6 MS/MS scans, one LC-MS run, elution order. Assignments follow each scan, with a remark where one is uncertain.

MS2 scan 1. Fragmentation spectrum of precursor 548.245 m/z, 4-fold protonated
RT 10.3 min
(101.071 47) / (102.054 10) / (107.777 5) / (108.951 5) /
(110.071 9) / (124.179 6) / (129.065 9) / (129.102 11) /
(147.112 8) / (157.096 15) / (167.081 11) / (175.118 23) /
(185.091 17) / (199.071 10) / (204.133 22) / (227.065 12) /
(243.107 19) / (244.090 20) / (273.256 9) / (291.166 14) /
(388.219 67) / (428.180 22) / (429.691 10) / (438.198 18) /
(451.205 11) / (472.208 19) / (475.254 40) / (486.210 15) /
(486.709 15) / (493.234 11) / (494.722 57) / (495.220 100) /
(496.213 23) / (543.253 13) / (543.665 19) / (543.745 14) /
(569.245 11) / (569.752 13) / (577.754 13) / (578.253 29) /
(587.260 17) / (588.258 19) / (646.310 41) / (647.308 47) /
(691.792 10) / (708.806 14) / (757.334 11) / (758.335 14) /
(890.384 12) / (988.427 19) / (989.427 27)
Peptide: GGQAHHGTQNPSQDQGN[+0.9840]SPSGK, 0.80 / GGQAHHGTQNPSQDQ[+0.9840]GNSPSGK, 0.05
Protein: Semenogelin-2 (SEMG2, Q02383)
Identified fragments, assuming the first: 147.112 = y1+ +K, 204.133 = y2+ +G, 291.166 = y3+ +S, 388.219 = y4+ +P, 475.254 = y5+ +S, 647.308 = y7+ +GN[+0.9840], 890.384 = y9+ +DQ, 243.107 = b3+ +GGQ, 451.205 = b5+ +AH, 588.258 = b6+ +H, 988.427 = b10+, 494.722 = b10++, 543.253 = b11++ +P, 129.102 = y1-H2O+, 757.334 = y8-H2O+, 758.335 = y8-NH3+, 486.210 = b10-NH3++, 577.754 = b12-H2O++, 578.253 = b12-NH3++, 543.745 = precursor-H2O++++, 157.096 = PS-CO internal, 167.081 = PS-H2O internal, 185.091 = PS internal, 244.090 = QD internal, 428.180 = PSQD internal, 101.071 = imm Q, 110.071 = imm H, 486.709 = b10-NH3++ isotope

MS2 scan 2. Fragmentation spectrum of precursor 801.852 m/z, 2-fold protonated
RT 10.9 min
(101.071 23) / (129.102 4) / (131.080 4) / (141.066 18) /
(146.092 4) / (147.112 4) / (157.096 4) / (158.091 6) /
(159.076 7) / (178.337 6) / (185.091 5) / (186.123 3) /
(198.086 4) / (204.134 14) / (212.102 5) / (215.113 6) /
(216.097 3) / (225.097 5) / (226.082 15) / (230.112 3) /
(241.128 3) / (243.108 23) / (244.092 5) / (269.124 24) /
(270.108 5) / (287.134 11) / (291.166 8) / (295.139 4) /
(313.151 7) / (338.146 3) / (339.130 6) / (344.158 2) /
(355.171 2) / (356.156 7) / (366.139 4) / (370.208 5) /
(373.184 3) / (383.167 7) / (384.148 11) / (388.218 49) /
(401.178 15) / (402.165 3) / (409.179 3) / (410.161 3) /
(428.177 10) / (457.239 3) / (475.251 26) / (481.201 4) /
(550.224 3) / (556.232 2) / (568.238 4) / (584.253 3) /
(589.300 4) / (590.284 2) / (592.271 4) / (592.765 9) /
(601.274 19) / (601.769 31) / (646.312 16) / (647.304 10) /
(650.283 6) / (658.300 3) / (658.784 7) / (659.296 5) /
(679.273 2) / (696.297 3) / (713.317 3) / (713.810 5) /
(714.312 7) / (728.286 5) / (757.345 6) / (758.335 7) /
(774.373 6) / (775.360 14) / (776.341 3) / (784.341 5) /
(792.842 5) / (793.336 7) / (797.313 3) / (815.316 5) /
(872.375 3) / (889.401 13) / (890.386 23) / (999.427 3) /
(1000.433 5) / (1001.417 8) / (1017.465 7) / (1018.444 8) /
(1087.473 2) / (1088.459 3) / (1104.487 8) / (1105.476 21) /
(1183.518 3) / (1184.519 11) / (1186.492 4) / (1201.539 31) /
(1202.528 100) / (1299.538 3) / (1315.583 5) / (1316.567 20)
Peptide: GTQNPSQDQGN[+0.9840]SPSGK, 0.55 / GTQNPSQDQ[+0.9840]GNSPSGK, 0.35 / GTQNPSQ[+0.9840]DQGNSPSGK, 0.05
Identified fragments, assuming the first: 147.112 = y1+ +K, 204.134 = y2+ +G, 291.166 = y3+ +S, 388.218 = y4+ +P, 475.251 = y5+ +S, 590.284 = y6+ +N[+0.9840], 647.304 = y7+ +G, 775.360 = y8+ +Q, 890.386 = y9+ +D, 1018.444 = y10+ +Q, 1105.476 = y11+ +S, 1202.528 = y12+ +P, 601.769 = y12++, 1316.567 = y13+ +N, 658.784 = y13++, 159.076 = b2+ +GT, 287.134 = b3+ +Q, 401.178 = b4+ +N, 713.317 = b7+ +PSQ, 129.102 = y1-H2O+, 186.123 = y2-H2O+, 370.208 = y4-H2O+, 457.239 = y5-H2O+, 757.345 = y8-H2O+, 758.335 = y8-NH3+, 872.375 = y9-H2O+, 1000.433 = y10-H2O+, 1001.417 = y10-NH3+, 1087.473 = y11-H2O+, 1088.459 = y11-NH3+, 1184.519 = y12-H2O+, 592.765 = y12-H2O++, 1299.538 = y13-NH3+, 650.283 = y13-NH3++, 713.810 = y14-H2O++, 714.312 = y14-NH3++, 141.066 = b2-H2O+, 269.124 = b3-H2O+, 270.108 = b3-NH3+, 383.167 = b4-H2O+, 384.148 = b4-NH3+, 481.201 = b5-NH3+, 568.238 = b6-NH3+, 696.297 = b7-NH3+, 131.080 = a2+, 373.184 = a4+, 792.842 = precursor-H2O++, 793.336 = precursor-NH3++, 157.096 = PS-CO internal, 185.091 = PS internal, 198.086 = SQ-H2O internal, 212.102 = NP internal, 215.113 = QN-CO internal, 216.097 = SQ internal, 230.112 = TQ internal, 243.108 = QN internal, 244.092 = QD internal, 295.139 = PSQ-H2O internal, 313.151 = PSQ internal, 344.158 = TQN internal, 428.177 = PSQD internal, 556.232 = PSQDQ internal, 101.071 = imm Q

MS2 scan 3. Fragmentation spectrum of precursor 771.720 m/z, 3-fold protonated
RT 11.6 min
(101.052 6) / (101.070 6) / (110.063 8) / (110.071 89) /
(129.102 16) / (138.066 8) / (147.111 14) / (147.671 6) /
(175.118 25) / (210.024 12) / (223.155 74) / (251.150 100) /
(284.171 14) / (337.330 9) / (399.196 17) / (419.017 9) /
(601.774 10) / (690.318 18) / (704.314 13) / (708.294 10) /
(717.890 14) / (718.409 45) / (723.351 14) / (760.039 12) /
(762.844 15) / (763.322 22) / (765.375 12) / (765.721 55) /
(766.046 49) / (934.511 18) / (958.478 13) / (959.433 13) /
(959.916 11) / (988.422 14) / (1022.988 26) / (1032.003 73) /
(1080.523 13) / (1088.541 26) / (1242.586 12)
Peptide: HLGGSQQLLHNKQEGRDH[+15.9949]DK, 0.20 / HLGGSQQLLH[+15.9949]NKQEGRDHDK, 0.10
Identified fragments, assuming the first: 147.111 = y1+ +K, 1242.586 = y10+, 690.318 = y11++ +H, 1032.003 = y18++, 1088.541 = y19++ +L, 251.150 = b2+ +HL, 934.511 = b9+, 129.102 = y1-H2O+, 1022.988 = y18-H2O++, 223.155 = a2+, 765.721 = precursor-H2O+++, 766.046 = precursor-NH3+++, 101.070 = imm Q, 110.071 = imm H

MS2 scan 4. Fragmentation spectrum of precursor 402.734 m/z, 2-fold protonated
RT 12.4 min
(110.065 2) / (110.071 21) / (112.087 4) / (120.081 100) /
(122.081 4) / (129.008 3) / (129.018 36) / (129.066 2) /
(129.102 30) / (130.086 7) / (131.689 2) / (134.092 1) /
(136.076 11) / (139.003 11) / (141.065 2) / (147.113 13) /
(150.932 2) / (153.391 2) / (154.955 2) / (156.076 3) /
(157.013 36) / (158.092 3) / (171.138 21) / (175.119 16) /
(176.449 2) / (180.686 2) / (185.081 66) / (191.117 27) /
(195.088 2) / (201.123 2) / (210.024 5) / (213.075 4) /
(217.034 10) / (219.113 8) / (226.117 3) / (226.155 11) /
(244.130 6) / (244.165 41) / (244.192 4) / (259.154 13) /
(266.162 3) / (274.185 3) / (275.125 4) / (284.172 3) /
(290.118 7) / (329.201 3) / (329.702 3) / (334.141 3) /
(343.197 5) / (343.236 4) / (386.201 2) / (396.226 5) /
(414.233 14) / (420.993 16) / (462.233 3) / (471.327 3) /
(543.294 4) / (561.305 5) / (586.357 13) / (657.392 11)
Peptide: FADKVPK, 0.99
Formula: C38H61N9O10; Explained intensity: 47%; Protein: Peptidyl-prolyl cis-trans isomerase A (PPIA, P62937); Residues the ladder does not order: none
Identified fragments: 147.113 = y1+ +K, 244.165 = y2+ +P, 343.236 = y3+ +V, 471.327 = y4+ +K, 586.357 = y5+ +D, 657.392 = y6+ +A, 329.201 = y6++, 219.113 = b2+ +FA, 334.141 = b3+ +D, 462.233 = b4+ +K, 561.305 = b5+ +V, 129.102 = y1-H2O+, 130.086 = y1-NH3+, 226.155 = y2-H2O+, 543.294 = b5-H2O+, 191.117 = a2+, 343.197 = DKV internal, 414.233 = ADKV internal, 120.081 = imm F

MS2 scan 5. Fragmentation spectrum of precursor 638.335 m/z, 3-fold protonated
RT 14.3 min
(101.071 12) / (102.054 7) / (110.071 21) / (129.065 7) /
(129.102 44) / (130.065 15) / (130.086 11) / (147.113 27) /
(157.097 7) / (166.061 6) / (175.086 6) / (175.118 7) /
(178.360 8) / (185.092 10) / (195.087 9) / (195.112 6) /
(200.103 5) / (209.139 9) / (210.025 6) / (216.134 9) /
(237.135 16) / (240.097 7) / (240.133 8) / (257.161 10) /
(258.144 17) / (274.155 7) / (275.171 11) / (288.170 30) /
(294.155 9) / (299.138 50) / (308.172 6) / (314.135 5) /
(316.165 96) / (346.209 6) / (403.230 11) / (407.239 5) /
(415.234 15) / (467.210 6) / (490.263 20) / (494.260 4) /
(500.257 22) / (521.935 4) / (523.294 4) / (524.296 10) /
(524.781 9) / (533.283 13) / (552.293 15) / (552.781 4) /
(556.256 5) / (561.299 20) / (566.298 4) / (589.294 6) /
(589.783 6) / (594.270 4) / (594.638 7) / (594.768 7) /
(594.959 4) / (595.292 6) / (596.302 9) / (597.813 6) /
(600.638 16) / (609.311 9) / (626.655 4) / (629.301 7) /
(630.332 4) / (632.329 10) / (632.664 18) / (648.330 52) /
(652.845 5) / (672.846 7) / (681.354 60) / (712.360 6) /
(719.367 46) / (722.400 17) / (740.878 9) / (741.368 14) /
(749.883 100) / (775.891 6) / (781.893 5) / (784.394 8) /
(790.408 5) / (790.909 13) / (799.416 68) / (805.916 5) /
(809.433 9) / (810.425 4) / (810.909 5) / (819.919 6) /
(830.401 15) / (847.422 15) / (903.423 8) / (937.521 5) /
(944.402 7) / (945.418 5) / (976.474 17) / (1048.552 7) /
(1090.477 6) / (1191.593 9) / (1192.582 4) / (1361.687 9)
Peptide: LW[+15.9949]VHGLSKEQASASGAQK, 0.75
Identified fragments: 147.113 = y1+ +K, 275.171 = y2+ +Q, 346.209 = y3+ +A, 403.230 = y4+ +G, 490.263 = y5+ +S, 561.299 = y6+ +A, 648.330 = y7+ +S, 719.367 = y8+ +A, 847.422 = y9+ +Q, 976.474 = y10+ +E, 552.781 = y11++ +K, 1191.593 = y12+ +S, 596.302 = y12++, 652.845 = y13++ +L, 1361.687 = y14+ +G, 681.354 = y14++, 749.883 = y15++ +H, 500.257 = y15+++, 799.416 = y16++ +V, 533.283 = y16+++, 600.638 = y17+++ +W[+15.9949], 316.165 = b2+ +LW[+15.9949], 415.234 = b3+ +V, 552.293 = b4+ +H, 609.311 = b5+ +G, 722.400 = b6+ +L, 809.433 = b7+ +S, 937.521 = b8+ +K, 597.813 = b10++ +EQ, 712.360 = b13++ +ASA, 784.394 = b15++ +SG, 819.919 = b16++ +A, 129.102 = y1-H2O+, 130.086 = y1-NH3+, 257.161 = y2-H2O+, 258.144 = y2-NH3+, 830.401 = y9-NH3+, 672.846 = y14-NH3++, 740.878 = y15-H2O++, 741.368 = y15-NH3++, 790.408 = y16-H2O++, 790.909 = y16-NH3++, 1048.552 = b9-H2O+, 524.781 = b9-H2O++, 589.294 = b10-NH3++, 775.891 = b15-NH3++, 810.909 = b16-H2O++, 288.170 = a2+, 524.296 = a4+, 632.329 = precursor-H2O+++, 632.664 = precursor-NH3+++, 129.065 = GA internal, 195.087 = HG internal, 200.103 = QA internal, 209.139 = VH-CO internal, 216.134 = SK internal, 237.135 = VH internal, 294.155 = VHG internal, 308.172 = HGL internal, 407.239 = VHGL internal, 101.071 = imm Q, 102.054 = imm E, 110.071 = imm H

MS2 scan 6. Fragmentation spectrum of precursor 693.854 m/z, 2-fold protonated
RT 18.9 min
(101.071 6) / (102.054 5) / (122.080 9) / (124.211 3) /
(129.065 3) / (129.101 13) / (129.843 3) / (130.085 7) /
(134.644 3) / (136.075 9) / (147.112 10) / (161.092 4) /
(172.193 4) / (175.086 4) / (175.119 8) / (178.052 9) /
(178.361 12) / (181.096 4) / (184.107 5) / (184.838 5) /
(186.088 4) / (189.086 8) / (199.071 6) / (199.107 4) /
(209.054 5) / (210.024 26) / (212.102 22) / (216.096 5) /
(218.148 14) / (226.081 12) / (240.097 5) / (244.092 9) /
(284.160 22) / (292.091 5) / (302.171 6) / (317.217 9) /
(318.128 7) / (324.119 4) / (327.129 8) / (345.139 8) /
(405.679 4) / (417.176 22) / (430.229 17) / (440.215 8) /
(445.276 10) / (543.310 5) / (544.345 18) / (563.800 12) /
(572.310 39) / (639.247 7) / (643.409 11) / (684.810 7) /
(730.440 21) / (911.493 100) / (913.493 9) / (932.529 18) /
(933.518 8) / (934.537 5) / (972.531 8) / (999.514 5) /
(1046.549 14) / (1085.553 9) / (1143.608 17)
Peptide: ENPNW[+15.9949]SVVQVAK, 0.75
Identified fragments: 147.112 = y1+ +K, 218.148 = y2+ +A, 317.217 = y3+ +V, 445.276 = y4+ +Q, 544.345 = y5+ +V, 643.409 = y6+ +V, 730.440 = y7+ +S, 1046.549 = y9+ +NW[+15.9949], 1143.608 = y10+ +P, 572.310 = y10++, 244.092 = b2+ +EN, 129.101 = y1-H2O+, 130.085 = y1-NH3+, 563.800 = y10-NH3++, 226.081 = b2-H2O+, 324.119 = b3-NH3+, 639.247 = b5-H2O+, 102.054 = a1+, 216.096 = a2+, 101.071 = imm Q

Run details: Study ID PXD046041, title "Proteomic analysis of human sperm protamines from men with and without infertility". Sample source (organism): Homo sapiens. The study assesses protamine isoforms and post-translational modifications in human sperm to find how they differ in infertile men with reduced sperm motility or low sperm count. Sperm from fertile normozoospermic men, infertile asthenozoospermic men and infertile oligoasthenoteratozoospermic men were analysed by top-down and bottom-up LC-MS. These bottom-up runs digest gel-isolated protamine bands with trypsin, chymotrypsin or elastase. Sample conditions: material: sperm; extract: acid-extracted protamines, gel bands of protamine 1 and 2. For digestion, trypsin was used. Recorded on Orbitrap Fusion Lumos.